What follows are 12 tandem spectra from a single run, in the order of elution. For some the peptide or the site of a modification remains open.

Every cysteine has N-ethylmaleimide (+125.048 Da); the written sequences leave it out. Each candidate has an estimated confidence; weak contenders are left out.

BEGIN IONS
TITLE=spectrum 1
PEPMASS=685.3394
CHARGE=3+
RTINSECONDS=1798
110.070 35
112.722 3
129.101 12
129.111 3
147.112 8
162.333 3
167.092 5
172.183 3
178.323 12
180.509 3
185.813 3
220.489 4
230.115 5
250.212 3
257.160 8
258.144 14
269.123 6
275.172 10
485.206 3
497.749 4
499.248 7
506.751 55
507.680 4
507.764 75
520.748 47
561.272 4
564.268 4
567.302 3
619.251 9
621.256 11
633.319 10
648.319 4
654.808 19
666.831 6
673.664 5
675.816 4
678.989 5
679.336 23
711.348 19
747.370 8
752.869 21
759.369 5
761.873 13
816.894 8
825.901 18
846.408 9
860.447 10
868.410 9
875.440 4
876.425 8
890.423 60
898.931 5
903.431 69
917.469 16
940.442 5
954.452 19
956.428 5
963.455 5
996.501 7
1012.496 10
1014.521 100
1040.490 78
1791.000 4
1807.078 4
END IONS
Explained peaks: 110.07 (imm H); 129.10 (y1-H2O); 147.11 (y1); 230.12 (int(TQ)); 257.16 (y2-H2O); 258.14 (y2-NH3); 269.12 (int(PGN)); 275.17 (y2); 499.25 (y9-NH3++); 507.76 (y9++); 520.75 (b10++); 561.27 (b5); 633.32 (y5); 648.32 (y12++); 654.81 (b13++); 679.34 (parent-H2O+++); 711.35 (b14++); 747.37 (y14++); 752.87 (b15-H2O++); 761.87 (b15++); 816.89 (b16-H2O++); 825.90 (b16++); 846.41 (b8); 860.45 (y7); 875.44 (a9); 890.42 (b17++); 903.43 (b9); 917.47 (y8); 954.45 (b18++); 996.50 (y9-H2O); 1012.50 (a10); 1014.52 (y9); 1040.49 (b10)
Proposed sequence: [Acetyl]-AAGRYPTSGHPGNLTQEQK
Conf.: almost certain
Share of listed intensity explained: 79%

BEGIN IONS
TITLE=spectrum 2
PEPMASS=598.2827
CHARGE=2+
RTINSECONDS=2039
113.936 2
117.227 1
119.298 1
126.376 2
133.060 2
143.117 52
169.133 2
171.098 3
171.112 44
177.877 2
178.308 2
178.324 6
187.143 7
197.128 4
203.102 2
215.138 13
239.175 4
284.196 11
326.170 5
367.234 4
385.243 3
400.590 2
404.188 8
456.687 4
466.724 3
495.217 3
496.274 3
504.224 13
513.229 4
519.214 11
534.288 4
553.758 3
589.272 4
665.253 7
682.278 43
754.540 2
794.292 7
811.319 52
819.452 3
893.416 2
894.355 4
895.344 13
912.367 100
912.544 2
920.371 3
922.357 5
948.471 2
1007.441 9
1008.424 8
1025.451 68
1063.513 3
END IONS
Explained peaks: 133.06 (y1); 143.12 (a2); 171.11 (b2); 187.14 (int(LT-CO)); 197.13 (int(LT-H2O)); 215.14 (int(LT)); 284.20 (b3); 367.23 (b4-H2O); 385.24 (b4); 404.19 (y3); 456.69 (y7++); 496.27 (b5-H2O); 504.22 (y8-H2O++); 513.23 (y8++); 519.21 (y4); 553.76 (y9-H2O++); 589.27 (parent-H2O++); 665.25 (y5-NH3); 682.28 (y5); 794.29 (y6-NH3); 811.32 (y6); 894.36 (y7-H2O); 895.34 (y7-NH3); 912.37 (y7); 948.47 (b8); 1007.44 (y8-H2O); 1008.42 (y8-NH3); 1025.45 (y8)
Proposed sequence: AVLTEYDRDN
Conf.: almost certain
Share of listed intensity explained: 89%

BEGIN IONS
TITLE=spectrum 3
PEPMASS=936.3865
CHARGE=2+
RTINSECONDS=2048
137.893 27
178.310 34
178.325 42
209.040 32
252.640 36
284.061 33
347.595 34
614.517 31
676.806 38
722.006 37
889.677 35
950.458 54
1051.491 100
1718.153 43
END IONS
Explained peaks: 950.46 (y9); 1051.49 (y10)
Proposed sequence: YMDM[Oxidation]TYTTTDSEGNVK
Conf.: about even
Other possibilities: YM[Oxidation]DMTYTTTDSEGNVK, less likely
These differ only in where the modification sits.

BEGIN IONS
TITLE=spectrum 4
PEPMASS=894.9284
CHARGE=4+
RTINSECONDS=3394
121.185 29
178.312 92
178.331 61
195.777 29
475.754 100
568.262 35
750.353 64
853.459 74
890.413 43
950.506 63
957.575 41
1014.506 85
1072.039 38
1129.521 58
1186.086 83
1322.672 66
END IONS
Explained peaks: 475.75 (y9++); 568.26 (b13++); 750.35 (b8); 853.46 (y8); 890.41 (parent-H2O++++); 950.51 (y9); 1014.51 (y20++); 1072.04 (y21++); 1129.52 (y22++); 1186.09 (y23++); 1322.67 (y13)
Proposed sequence: HAANLAGDVGDGGALDDPESLAHAPSTSPPPGQPTTR
Conf.: highly likely
Share of listed intensity explained: 74%

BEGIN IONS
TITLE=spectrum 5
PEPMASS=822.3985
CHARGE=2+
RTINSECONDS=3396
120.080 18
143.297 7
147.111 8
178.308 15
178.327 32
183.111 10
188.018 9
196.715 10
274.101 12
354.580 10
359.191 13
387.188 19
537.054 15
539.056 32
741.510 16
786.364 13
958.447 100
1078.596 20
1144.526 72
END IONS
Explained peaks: 147.11 (y1); 183.11 (b2-H2O); 274.10 (int(SEG)); 359.19 (a4); 387.19 (b4); 958.45 (y8); 1144.53 (y9)
Proposed sequence: ISEGIWPDEVNEQK
Conf.: highly likely
Share of listed intensity explained: 54%

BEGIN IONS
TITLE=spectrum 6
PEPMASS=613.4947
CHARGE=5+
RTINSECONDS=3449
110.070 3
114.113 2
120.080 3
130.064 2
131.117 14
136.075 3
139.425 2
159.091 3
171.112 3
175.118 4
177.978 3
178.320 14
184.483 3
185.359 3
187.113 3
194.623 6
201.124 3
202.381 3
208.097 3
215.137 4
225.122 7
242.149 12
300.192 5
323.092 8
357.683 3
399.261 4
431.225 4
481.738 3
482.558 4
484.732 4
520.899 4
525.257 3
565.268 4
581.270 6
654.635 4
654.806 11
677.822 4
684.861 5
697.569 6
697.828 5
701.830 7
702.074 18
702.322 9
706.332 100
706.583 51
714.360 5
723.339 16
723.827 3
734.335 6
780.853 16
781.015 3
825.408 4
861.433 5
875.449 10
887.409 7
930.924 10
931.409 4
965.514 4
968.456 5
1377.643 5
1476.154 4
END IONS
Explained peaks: 110.07 (imm H); 120.08 (imm F); 136.08 (imm Y); 159.09 (imm W); 175.12 (y1); 194.62 (y3++); 225.12 (b2-NH3); 242.15 (b2); 482.56 (y12+++); 520.90 (y13+++); 565.27 (y24^5); 581.27 (y10++); 654.64 (y17+++); 654.81 (y11++); 714.36 (int(PARPYE)); 723.34 (y12++); 780.85 (y13++); 887.41 (y15++); 930.92 (y16++)
Proposed sequence: LQPARPYEFTSNVDHFGWQTGEDGRR
Conf.: highly likely
Share of listed intensity explained: 26%

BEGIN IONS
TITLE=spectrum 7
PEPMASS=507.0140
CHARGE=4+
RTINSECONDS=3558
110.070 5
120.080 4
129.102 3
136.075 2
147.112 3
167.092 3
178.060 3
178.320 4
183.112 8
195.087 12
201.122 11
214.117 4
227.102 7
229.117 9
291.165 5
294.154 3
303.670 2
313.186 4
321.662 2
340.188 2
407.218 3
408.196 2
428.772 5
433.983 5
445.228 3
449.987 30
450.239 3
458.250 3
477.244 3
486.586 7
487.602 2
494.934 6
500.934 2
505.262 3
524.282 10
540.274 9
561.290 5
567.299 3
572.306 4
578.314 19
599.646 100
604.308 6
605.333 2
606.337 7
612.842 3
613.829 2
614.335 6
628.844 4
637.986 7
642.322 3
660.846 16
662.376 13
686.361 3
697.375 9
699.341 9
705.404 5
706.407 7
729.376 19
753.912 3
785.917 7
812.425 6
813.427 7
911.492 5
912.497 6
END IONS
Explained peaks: 110.07 (imm H); 120.08 (imm F); 136.08 (imm Y); 201.12 (a2); 227.10 (int(PE)); 229.12 (b2); 340.19 (int(PEI)); 449.99 (y14++++); 450.24 (y14++++ isotope); 477.24 (int(PEIH)); 486.59 (y11+++); 524.28 (y12+++); 540.27 (y8++); 567.30 (y13+++); 572.31 (y9-CH4SO++); 599.65 (y14+++); 604.31 (y9++); 628.84 (y10-CH4SO++); 637.99 (y15+++); 660.85 (y10++); 697.38 (y11-CH4SO++); 729.38 (y11++); 785.92 (y12++)
Proposed sequence: LDPEIHLQPM[Oxidation]YRPPFR
Conf.: almost certain
Share of listed intensity explained: 58%
Probably co-isolated: GHVNVVVIGHVDSGK (3+), giving 147.11 (y1); 195.09 (b2); 291.17 (y3); 294.15 (b3); 408.20 (b4); 505.26 (y5); 606.34 (b6); 642.32 (y6); 699.34 (y7); 705.40 (b7); 812.43 (y8); 911.49 (y9)

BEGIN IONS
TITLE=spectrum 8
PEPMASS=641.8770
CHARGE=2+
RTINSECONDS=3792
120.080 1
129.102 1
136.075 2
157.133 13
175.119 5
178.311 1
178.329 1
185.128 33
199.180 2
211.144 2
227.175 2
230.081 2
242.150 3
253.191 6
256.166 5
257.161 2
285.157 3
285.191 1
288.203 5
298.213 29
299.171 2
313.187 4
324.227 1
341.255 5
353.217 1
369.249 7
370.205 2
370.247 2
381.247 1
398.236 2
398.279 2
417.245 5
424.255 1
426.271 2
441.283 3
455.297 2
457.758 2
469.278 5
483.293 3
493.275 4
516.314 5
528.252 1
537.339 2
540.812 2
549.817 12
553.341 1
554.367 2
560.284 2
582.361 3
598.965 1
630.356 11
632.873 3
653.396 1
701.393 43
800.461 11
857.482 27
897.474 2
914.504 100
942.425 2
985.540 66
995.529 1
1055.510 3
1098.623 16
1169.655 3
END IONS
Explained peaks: 157.13 (a2); 175.12 (y1); 185.13 (b2); 242.15 (int(LAG)); 256.17 (int(ALA)); 285.16 (int(VAN)); 288.20 (y2); 298.21 (b3); 299.17 (int(LAGG)); 313.19 (int(ALAG)); 341.26 (a4); 369.25 (b4); 398.28 (a5); 417.25 (y3); 426.27 (b5); 455.30 (a6); 457.76 (y9++); 483.29 (b6); 493.28 (y10++); 516.31 (y4); 540.81 (y11-H2O++); 549.82 (y11++); 554.37 (a7); 582.36 (b7); 630.36 (y5); 632.87 (parent-H2O++); 653.40 (b8); 701.39 (y6); 800.46 (y7); 857.48 (y8); 897.47 (y9-NH3); 914.50 (y9); 985.54 (y10); 1098.62 (y11); 1169.66 (y12)
Proposed sequence: LALAGGVANVEIR
Conf.: almost certain
Share of listed intensity explained: 89%

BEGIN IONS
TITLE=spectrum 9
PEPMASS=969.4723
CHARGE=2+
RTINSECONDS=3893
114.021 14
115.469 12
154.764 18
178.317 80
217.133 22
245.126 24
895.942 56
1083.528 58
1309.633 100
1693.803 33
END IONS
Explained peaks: 217.13 (a2); 245.13 (b2); 895.94 (y16++); 1083.53 (y10); 1309.63 (y12); 1693.80 (y15)
Proposed sequence: FPPWTPEPPSTPEATQR
Conf.: highly likely
Share of listed intensity explained: 70%

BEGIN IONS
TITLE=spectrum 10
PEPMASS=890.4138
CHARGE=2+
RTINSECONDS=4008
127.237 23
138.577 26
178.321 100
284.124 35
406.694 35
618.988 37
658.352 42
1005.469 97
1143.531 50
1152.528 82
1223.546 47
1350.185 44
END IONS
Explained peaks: 658.35 (y6); 1005.47 (y9); 1152.53 (y10)
Proposed sequence: LQGEEAFSMEPLDASR
Conf.: about even

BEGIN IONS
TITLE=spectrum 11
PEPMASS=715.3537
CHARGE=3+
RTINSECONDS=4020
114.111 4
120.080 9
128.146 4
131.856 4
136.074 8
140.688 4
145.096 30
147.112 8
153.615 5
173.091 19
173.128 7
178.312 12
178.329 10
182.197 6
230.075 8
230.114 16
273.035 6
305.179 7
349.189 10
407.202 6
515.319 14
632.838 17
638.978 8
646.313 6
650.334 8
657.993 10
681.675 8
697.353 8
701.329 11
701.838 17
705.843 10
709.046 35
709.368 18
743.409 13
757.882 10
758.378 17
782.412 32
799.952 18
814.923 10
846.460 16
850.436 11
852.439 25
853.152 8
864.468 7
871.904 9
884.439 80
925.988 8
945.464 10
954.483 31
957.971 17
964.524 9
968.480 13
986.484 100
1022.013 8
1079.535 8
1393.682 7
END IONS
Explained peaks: 120.08 (imm F); 136.07 (imm Y); 145.10 (a2); 147.11 (y1); 173.09 (b2); 230.11 (b3); 305.18 (y3); 515.32 (y5); 632.84 (y11++); 657.99 (y18+++); 681.68 (y19+++); 697.35 (y12++); 782.41 (y14++); 846.46 (y8); 852.44 (y16-CH4SO++); 884.44 (y16++); 954.48 (y18-CH4SO++); 957.97 (y17++); 986.48 (y18++); 1022.01 (y19++)
Proposed sequence: TAGFGM[Oxidation]GIEFRDPAYPLSAK
Conf.: almost certain
Share of listed intensity explained: 56%

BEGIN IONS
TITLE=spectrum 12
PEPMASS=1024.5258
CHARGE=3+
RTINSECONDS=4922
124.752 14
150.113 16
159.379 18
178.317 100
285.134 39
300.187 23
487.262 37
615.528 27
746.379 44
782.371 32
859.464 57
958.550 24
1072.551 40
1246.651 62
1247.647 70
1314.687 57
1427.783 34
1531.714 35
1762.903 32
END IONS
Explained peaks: 487.26 (y5); 746.38 (y8); 859.46 (y9); 958.55 (y10); 1314.69 (y13); 1427.78 (y14); 1531.71 (b15)
Proposed sequence: KVGGTIDDTELMDGVLLNQNVITSAGGPTR
Conf.: about even

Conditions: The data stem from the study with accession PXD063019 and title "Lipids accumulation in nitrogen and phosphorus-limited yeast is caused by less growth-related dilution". Species in the dataset: Yarrowia lipolytica and Rhodotorula toruloides. Conditions of this sample: strain: IFO0880; material: cells; method: label-free data-dependent acquisition, Orbitrap Fusion Lumos. Enzyme: trypsin. Precursors were fragmented using HCD.